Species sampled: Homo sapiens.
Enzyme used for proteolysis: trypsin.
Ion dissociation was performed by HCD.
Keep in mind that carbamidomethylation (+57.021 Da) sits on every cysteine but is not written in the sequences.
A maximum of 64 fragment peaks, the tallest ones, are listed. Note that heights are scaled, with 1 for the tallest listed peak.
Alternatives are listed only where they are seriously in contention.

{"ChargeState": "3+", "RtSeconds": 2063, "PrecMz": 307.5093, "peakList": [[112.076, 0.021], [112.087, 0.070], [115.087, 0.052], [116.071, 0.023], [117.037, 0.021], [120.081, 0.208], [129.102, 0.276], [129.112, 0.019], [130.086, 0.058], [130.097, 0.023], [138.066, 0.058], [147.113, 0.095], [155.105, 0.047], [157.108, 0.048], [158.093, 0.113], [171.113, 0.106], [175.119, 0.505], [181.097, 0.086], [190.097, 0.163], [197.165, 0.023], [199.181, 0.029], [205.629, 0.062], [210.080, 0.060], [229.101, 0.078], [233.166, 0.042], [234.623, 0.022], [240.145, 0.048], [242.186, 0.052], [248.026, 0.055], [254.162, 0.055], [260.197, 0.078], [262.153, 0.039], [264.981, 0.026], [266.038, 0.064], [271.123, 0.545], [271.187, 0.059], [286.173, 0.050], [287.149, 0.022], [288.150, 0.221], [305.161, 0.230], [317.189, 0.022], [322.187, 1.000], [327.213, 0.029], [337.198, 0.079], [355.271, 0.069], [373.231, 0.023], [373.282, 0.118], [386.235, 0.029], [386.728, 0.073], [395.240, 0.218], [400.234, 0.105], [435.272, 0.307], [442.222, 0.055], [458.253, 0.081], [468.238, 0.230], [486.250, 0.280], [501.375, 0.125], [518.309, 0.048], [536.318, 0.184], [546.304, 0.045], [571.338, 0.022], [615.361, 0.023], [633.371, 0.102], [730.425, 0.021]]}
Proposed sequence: MRPTLFR
Assignment confidence: confident
Monoisotopic mass: 919.5062 Da
Error: -0.1 ppm
Explained intensity: 65%
Cleavages seen: 6 of 6
From protein: ADP-ribosylation factor-binding protein GGA1 (GGA1, Q9UJY5)
Location: 259-265
Residues the ladder does not order: none
Matched peaks:
y1+: 175.119
y2+: 322.187
y3+: 435.272
y4+: 536.318
y5+: 633.371
y5++: 317.189
y6++: 395.240
b2+: 288.150
b4+: 486.250
y1-H2O+: 157.108
y1-NH3+: 158.093
y2-NH3+: 305.161
y4-H2O+: 518.309
y5-H2O+: 615.361
y6-H2O++: 386.235
y6-NH3++: 386.728
b2-NH3+: 271.123
b4-H2O+: 468.238
b4-H2O++: 234.623
a4+: 458.253
internal RP: 254.162
immonium R-NH3: 112.087
immonium F: 120.081
immonium R: 129.112